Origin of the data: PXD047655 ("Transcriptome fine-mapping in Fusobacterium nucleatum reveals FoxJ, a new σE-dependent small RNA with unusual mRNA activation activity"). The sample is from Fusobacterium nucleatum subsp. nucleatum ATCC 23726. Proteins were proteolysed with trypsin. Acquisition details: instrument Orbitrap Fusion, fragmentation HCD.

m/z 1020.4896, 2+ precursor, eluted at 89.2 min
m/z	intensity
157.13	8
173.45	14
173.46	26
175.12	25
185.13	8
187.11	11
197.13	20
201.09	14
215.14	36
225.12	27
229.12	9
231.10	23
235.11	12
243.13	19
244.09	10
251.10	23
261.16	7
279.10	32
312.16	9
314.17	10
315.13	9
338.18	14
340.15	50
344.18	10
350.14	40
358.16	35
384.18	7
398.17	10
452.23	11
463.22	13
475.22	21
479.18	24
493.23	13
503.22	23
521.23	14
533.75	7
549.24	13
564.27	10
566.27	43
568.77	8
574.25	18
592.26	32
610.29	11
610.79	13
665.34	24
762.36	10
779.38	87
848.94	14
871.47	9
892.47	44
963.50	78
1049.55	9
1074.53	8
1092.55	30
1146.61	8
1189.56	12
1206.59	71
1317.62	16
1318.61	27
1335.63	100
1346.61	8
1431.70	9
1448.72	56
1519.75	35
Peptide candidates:
* EIDYAIENEAINVNNYR (prob. 99%)
Modified residues: none; Molecular formula: C88H134N24O32; Calculated monoisotopic mass: 2038.9596 Da; Precursor error: +2.5 ppm; Matched intensity: 81%; Backbone bonds with an ion: 15 of 16; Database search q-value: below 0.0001; Protein match: Radical SAM domain protein (HMPREF0397_0692, D5RBV7); Position in protein: 279-295; Order not fixed by the main ion series: E1-I2
Assignments:
mz,ion
157.13,int(AI-CO)
175.12,y1+
185.13,int(AI)
201.09,int(EA)
215.14,a2+
225.12,b2-H2O+
229.12,int(ID)
235.11,int(YA)
243.13,b2+
244.09,int(EN)
251.10,int(DY-CO)
279.10,int(DY)
314.17,int(AIE)
315.13,int(NEA)
338.18,y2+
340.15,b3-H2O+
350.14,int(DYA)
358.16,b3+
452.23,y3+
463.22,int(IDYA)
493.23,a4+
503.22,b4-H2O+
521.23,b4+
549.24,y4-NH3+
564.27,a5+
566.27,y4+
574.25,b5-H2O+
592.26,b5+
665.34,y5+
762.36,y6-NH3+
779.38,y6+
892.47,y7+
963.50,y8+
1074.53,y9-H2O+
1092.55,y9+
1189.56,y10-NH3+
1206.59,y10+
1317.62,y11-H2O+
1318.61,y11-NH3+
1335.63,y11+
1431.70,y12-NH3+
1448.72,y12+
1519.75,y13+